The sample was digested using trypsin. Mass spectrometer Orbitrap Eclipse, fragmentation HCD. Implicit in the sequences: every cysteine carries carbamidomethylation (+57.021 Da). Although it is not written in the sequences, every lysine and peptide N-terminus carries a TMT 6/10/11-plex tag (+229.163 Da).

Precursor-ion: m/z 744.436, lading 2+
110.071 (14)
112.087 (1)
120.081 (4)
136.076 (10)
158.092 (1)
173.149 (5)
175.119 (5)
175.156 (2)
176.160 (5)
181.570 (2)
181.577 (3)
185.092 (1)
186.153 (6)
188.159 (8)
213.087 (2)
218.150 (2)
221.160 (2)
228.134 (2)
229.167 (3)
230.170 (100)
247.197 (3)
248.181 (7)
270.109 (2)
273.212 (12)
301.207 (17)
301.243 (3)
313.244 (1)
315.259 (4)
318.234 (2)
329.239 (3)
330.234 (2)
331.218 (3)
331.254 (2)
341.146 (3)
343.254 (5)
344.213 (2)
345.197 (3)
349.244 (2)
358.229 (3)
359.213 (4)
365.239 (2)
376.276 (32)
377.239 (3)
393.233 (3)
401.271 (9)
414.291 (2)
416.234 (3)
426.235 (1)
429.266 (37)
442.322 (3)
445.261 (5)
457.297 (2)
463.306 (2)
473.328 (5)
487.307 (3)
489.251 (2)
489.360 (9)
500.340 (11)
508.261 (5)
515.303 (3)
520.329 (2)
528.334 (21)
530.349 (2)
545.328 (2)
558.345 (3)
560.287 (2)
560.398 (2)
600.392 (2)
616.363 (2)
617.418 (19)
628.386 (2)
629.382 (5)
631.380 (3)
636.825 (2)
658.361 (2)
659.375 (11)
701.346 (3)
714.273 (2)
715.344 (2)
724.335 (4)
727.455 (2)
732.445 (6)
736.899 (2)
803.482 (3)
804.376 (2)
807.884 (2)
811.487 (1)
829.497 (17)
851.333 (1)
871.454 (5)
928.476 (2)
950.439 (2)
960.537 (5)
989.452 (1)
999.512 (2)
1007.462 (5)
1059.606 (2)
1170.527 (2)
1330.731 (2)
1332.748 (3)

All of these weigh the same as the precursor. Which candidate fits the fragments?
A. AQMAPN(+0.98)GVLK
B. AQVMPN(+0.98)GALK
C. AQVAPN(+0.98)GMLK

B - AQVMPN(+0.98)GALK. Looking at matched b and y ions, we get 6 for A, 15 for B and 9 for C.

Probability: 0.99
Peak identities: 230.170 cleaved tag | 429.266 b2 | 376.276 y1 | 528.334 b3 | 617.418 y4 | 301.207 b1 | 829.497 y6 | 273.212 a1 | 500.340 a3 | 659.375 b4 | 489.360 y2 | 401.271 a2 | 732.445 y5 | 871.454 b6 | 960.537 y7 | 631.380 a4 | 341.146 internal-PN(+0.98)GA | 999.512 b8 | 270.109 internal-PN(+0.98)G | 1059.606 y8 | 600.392 y4-NH3 | 928.476 b7 | 560.398 y3